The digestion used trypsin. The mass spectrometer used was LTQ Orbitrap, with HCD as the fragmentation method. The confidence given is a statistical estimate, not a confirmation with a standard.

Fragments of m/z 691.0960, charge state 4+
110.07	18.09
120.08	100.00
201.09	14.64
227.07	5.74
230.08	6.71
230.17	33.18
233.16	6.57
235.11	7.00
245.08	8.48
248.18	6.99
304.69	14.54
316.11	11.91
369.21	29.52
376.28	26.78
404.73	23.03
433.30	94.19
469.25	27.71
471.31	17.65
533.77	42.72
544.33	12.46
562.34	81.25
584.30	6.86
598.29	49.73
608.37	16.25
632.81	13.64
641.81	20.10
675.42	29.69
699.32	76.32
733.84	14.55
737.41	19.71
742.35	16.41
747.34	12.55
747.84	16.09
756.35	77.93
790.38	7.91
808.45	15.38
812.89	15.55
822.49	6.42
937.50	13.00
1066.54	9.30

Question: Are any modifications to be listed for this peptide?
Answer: Affirmative: a TMT 6/10/11-plex tag on the N-terminus and a TMT 6/10/11-plex tag on K21.

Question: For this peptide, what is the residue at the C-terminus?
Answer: K, lysine.

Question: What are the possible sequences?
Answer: (+229.16)-VAAHEAEEESDNIAEDFLEGK(+229.16)
Conf.: 99%

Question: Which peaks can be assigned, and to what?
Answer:
110.07  imm. H
120.08  imm. F
201.09  internal EA
227.07  internal ED-H2O
230.08  internal DN
230.17  tag ion
245.08  internal ED
304.69  b4++
316.11  internal AED
369.21  b5++
376.28  y1+
404.73  b6++
433.30  y2+
469.25  b7++
471.31  b3+
533.77  b8++
544.33  y3-H2O+
562.34  y3+
598.29  b9++
608.37  b4+
632.81  b10-H2O++
641.81  b10++
675.42  y4+
699.32  b11++
737.41  b5+
747.34  b12-H2O++
747.84  b12-NH3++
756.35  b12++
808.45  b6+
812.89  b13++
822.49  y5+
937.50  b7+
1066.54  b8+

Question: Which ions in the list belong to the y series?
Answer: y1, y2, y3, y4 and y5.

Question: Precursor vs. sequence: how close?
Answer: Expected m/z 691.0947; deviation +1.9 ppm.